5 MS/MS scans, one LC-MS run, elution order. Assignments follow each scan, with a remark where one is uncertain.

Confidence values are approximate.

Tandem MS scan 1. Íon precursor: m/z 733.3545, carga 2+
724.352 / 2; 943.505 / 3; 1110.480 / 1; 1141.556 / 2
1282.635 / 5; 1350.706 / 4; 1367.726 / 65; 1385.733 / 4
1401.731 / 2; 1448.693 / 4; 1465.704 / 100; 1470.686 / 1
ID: IIES(ph)PERKEER
ID confidence: 80%
Identified fragments:
724.35	parent-H2O^2+
943.51	y7
1110.48	y8
1141.56	y9-H3PO4
1465.70	parent

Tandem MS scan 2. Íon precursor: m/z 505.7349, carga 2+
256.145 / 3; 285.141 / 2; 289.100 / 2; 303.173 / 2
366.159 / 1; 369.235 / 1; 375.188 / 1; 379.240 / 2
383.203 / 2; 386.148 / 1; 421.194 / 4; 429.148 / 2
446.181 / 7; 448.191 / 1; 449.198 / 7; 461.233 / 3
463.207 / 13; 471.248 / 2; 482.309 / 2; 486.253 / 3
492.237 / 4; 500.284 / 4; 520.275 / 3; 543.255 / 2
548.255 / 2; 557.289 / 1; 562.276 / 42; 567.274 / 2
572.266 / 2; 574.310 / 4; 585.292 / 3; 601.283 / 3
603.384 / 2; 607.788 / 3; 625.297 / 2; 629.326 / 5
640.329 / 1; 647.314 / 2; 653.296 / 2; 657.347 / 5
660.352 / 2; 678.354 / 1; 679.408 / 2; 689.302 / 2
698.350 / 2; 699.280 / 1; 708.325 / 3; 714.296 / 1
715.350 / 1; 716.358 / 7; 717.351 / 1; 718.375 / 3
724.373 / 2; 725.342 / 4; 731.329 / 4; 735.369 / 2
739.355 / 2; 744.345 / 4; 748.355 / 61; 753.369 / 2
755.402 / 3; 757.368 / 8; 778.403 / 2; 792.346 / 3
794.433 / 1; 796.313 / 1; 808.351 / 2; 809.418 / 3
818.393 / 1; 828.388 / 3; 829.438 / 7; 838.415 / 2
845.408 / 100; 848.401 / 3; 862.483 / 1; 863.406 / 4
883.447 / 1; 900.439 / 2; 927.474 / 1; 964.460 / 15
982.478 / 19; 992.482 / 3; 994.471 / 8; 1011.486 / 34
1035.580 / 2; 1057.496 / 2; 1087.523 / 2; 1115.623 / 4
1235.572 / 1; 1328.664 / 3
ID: (fo)-HPWVC(cam)QR
ID confidence: 85%
Formula: C44H63N15O11S
Theoretical neutral mass: 1009.4552 Da
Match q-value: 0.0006
Identified fragments:
421.19	a3
446.18	y3-NH3
463.21	y3
562.28	y4
731.33	y5-NH3
748.36	y5
828.39	y6-NH3
845.41	y6

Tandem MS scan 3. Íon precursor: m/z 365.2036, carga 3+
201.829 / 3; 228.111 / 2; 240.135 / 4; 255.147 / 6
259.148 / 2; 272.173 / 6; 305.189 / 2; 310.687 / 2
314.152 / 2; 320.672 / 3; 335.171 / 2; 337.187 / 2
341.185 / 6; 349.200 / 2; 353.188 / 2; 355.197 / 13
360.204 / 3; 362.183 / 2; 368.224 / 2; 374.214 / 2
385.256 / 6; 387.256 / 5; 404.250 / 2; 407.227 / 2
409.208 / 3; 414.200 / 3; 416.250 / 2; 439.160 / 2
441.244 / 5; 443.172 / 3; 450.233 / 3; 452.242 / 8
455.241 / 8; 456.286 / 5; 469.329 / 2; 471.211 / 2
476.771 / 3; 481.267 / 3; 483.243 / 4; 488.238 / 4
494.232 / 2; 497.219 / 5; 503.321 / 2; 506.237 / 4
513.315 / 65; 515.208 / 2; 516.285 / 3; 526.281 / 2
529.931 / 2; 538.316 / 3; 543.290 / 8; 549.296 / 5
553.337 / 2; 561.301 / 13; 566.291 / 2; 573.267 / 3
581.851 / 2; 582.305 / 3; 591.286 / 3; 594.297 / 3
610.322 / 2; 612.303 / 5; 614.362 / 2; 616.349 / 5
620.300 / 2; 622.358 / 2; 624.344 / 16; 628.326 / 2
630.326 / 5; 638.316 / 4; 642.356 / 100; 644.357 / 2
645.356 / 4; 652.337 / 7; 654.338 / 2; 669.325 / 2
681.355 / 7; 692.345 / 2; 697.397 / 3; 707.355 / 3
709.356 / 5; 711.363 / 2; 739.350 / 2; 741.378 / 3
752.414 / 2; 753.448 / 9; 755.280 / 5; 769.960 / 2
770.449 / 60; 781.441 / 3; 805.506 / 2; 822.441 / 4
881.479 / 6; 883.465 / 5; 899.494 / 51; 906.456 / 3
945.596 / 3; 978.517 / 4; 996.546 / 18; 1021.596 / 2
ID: PPEKEGALPR
ID confidence: 99%
Formula: C48H80N14O15
Theoretical neutral mass: 1092.5928 Da
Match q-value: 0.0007
Identified fragments:
255.15	y2-NH3
272.17	y2
337.19	int PEK-H2O
355.20	int PEK
368.22	y3-NH3
385.26	y3
441.24	y8-H2O^2+
452.24	b4
456.29	y4
513.32	y5
610.32	a6
612.30	int PEKEGA
620.30	b6-H2O
624.34	y6-H2O
638.32	b6
642.36	y6
681.36	a7
709.36	b7
770.45	y7
822.44	b8
881.48	y8-H2O
899.49	y8
996.55	y9

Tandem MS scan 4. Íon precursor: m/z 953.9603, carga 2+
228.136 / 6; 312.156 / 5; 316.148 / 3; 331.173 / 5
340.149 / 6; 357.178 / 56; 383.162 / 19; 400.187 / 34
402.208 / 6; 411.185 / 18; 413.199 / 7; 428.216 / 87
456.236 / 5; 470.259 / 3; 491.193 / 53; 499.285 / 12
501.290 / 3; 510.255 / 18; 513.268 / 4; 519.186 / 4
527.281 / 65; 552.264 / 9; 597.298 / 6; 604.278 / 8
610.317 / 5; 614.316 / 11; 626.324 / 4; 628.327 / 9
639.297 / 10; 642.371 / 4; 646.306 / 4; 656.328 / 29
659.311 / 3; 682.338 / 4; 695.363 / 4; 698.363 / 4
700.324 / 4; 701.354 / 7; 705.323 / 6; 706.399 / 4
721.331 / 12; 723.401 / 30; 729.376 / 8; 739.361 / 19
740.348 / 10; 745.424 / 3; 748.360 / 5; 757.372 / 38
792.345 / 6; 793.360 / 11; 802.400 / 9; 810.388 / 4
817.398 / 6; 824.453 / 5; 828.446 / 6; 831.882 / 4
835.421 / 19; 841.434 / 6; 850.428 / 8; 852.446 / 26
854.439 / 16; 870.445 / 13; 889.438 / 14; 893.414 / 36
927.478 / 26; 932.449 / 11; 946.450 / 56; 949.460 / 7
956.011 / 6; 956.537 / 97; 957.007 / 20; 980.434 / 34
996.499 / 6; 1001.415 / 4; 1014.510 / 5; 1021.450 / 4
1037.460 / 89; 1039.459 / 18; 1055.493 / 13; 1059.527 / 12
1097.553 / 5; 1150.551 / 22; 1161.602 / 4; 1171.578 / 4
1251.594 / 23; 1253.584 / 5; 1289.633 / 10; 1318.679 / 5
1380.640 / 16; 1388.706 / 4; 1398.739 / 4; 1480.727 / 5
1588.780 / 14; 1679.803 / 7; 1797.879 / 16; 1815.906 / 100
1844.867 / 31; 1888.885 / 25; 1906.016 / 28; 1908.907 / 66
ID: NLEAVETLGSTSTIC(cam)SD(-h2o)K
ID confidence: 45%
Close rivals: NLEAVETLGSTSTIC(cam)S(-h2o)DK (35%)
Identified fragments under the best match:
228.14	b2
340.15	b3-NH3
357.18	b3
411.19	b4-NH3
428.22	b4
491.19	y4
499.29	a5
510.26	b5-NH3
527.28	b5
604.28	y5
639.30	b6-NH3
656.33	b6
705.32	y6
729.38	a7
739.36	b7-H2O
740.35	y14^2+
757.37	b7
792.35	y7
831.88	y16-NH3^2+
852.45	b8-H2O
870.45	b8
893.41	y8
927.48	b9
980.43	y9
996.50	b10-H2O
1014.51	b10
1037.46	y10
1097.55	b11-H2O
1150.55	y11
1251.59	y12
1380.64	y13
1398.74	b14-H2O
1679.80	y16

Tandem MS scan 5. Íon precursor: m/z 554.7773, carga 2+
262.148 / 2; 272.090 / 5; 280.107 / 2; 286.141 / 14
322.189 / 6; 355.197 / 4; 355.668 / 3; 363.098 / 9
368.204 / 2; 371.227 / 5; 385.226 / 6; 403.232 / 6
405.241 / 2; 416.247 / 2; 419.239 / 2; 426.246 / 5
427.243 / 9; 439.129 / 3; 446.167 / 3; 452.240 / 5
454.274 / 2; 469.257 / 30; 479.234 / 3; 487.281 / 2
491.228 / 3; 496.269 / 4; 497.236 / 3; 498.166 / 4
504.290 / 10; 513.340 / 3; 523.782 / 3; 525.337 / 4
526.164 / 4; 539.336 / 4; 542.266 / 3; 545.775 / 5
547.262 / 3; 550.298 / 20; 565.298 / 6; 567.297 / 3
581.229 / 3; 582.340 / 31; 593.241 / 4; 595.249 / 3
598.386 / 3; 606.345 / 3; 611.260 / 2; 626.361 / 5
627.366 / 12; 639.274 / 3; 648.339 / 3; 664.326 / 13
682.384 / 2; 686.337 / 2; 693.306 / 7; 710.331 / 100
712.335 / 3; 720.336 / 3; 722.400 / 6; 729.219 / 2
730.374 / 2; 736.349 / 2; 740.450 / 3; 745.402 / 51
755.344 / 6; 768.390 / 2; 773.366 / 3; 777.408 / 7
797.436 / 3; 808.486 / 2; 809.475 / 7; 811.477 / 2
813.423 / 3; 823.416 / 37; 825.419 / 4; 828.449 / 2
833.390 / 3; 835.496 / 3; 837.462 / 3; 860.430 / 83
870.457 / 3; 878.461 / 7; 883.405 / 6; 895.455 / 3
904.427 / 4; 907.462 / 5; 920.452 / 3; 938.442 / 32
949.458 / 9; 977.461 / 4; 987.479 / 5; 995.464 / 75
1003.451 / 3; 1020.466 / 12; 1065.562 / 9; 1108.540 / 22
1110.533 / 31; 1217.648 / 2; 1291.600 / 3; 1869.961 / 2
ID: LGDIC(cam)FS(fo)LR
ID confidence: 85%
Formula: C48H77N13O15S
Theoretical neutral mass: 1107.5383 Da
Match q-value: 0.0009
Identified fragments:
286.14	b3
355.67	y5^2+
403.23	y3
545.78	parent-H2O^2+
550.30	y4
693.31	y5-NH3
710.33	y5
823.42	y6
938.44	y7
977.46	y8-H2O
995.46	y8

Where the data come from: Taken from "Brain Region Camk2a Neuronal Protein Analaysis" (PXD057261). Taxonomy: Mus musculus. Brain tissue sonicated in urea/SDS lysis buffer, lipid and nucleic acid removal, pre-clearing, enrichment of azide-labelled proteins on DBCO agarose beads, digestion, desalting; nanoElute C18 25 cm, 32 min gradient, timsTOF Pro DDA-PASEF. Sample conditions: extract: BONCAT-labelled protein enrichment (DBCO beads). Proteins were subjected to digestion with trypsin. What were the spectra measured on? timsTOF Pro.